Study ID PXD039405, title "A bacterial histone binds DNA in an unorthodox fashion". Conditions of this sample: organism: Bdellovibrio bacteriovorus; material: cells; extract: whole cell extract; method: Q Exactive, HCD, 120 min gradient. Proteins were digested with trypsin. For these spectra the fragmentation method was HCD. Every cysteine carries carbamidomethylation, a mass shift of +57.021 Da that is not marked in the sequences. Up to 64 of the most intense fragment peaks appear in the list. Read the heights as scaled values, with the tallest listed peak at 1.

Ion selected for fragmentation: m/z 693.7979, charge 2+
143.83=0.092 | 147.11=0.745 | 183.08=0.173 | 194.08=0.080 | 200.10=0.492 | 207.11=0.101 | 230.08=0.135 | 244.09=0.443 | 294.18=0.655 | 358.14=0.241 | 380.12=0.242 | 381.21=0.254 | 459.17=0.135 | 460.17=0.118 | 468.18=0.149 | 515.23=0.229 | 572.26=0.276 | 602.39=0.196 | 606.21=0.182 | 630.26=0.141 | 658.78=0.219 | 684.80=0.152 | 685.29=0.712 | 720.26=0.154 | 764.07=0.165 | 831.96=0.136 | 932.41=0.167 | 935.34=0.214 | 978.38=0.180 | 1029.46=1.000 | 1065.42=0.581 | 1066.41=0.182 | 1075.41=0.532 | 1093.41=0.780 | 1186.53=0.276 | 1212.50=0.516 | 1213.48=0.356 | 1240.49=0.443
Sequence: AGDNPENTNASFK with a sodium ion in place of a proton (+21.982 Da) (unlocalised)
Match probability: 90%
Observed mass: 1385.581 Da
Annotated peaks: y1 147.11 | DN internal 230.08 | b3 244.09 | y2 294.18 | b4 358.14 | y3 381.21 | y9++ 515.23 | y10++ 572.26 | b6 606.21 | parent-H2O++ 684.80 | parent-NH3++ 685.29 | b7 720.26 | y8 932.41 | b9 935.34 | y9 1029.46 | a11 1065.42 | b11-H2O 1075.41 | b11 1093.41 | b12 1240.49